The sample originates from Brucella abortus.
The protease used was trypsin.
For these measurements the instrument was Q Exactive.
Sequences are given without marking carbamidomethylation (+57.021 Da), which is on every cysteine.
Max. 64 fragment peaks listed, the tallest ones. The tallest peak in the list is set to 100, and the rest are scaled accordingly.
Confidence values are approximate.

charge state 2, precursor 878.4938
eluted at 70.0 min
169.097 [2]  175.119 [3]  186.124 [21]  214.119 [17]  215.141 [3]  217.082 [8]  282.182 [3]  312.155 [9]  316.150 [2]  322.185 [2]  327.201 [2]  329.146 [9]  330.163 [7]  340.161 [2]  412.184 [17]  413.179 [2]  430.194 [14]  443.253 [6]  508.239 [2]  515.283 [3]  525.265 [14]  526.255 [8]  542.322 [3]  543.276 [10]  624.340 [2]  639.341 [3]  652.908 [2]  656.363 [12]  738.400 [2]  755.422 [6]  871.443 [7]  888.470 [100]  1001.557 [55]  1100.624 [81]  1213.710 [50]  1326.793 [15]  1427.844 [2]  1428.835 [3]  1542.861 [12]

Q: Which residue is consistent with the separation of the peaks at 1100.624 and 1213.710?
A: The observed gap, 113.086, agrees with the residue mass of leucine or isoleucine (L/I), 113.084.

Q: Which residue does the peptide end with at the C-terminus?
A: The residue is arginine (R).

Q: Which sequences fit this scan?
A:
#1 NVDTLIVIPNQNLFR, near certain, 99%

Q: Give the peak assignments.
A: 175.119 (y1); 186.124 (a2); 214.119 (b2); 215.141 (internal TL); 217.082 (internal DT); 316.150 (internal VDT); 322.185 (y2); 329.146 (b3); 340.161 (internal PNQ); 412.184 (b4-H2O); 430.194 (b4); 443.253 (internal DTLI); 515.283 (a5); 525.265 (b5-H2O); 526.255 (b5-NH3); 543.276 (b5); 639.341 (b6-NH3); 656.363 (b6); 738.400 (b7-NH3); 871.443 (y7-NH3); 888.470 (y7); 1001.557 (y8); 1100.624 (y9); 1213.710 (y10); 1326.793 (y11); 1427.844 (y12); 1428.835 (y12 13C); 1542.861 (y13)

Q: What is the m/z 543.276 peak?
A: At m/z 543.276: b5, corresponding to the first 5 residues (NVDTL), charge 1+.

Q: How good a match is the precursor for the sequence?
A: +2.9 ppm, based on a calculated m/z of 878.4912.

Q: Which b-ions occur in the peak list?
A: b2, b3, b4, b5 and b6.